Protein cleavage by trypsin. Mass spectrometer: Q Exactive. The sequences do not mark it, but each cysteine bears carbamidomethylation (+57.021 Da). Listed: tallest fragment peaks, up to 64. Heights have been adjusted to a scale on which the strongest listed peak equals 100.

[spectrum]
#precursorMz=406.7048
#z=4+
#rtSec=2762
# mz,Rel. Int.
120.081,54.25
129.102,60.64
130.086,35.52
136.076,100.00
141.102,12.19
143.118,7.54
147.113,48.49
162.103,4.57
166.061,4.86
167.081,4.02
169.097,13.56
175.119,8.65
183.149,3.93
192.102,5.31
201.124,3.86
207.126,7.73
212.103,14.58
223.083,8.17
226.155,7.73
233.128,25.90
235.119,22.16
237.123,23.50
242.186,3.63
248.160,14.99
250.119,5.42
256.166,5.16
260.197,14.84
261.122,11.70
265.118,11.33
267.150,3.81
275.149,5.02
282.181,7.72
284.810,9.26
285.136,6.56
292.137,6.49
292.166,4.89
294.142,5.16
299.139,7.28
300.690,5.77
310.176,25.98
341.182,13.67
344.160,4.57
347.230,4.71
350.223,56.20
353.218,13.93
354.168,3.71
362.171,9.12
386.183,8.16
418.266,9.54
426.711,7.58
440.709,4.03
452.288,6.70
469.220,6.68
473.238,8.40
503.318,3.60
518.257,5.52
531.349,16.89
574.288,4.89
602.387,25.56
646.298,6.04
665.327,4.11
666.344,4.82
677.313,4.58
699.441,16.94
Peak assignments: [(120.081, "Imm-F"), (129.102, "y1-H2O"), (130.086, "y1-NH3"), (136.076, "Imm-Y"), (147.113, "y1"), (207.126, "internal-HP-CO"), (233.128, "a2"), (235.119, "internal-HP"), (237.123, "y3 2+"), (261.122, "b2"), (265.118, "internal-YT"), (285.136, "internal-FH"), (292.166, "y2-H2O"), (294.142, "b7 3+"), (310.176, "y2"), (344.160, "b3-H2O"), (362.171, "b3"), (386.183, "internal-TFH"), (440.709, "b7 2+"), (469.220, "b8 2+"), (473.238, "y3"), (574.288, "y4"), (646.298, "b5")]
Best candidate: PYTFHPHGITYYK, high
PTMs: none
Chemical formula: C80H106N18O19
Monoisotopic mass: 1622.7882 Da
Precursor error: +1.2 ppm
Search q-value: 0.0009
Precursor neutral mass: 1622.790 Da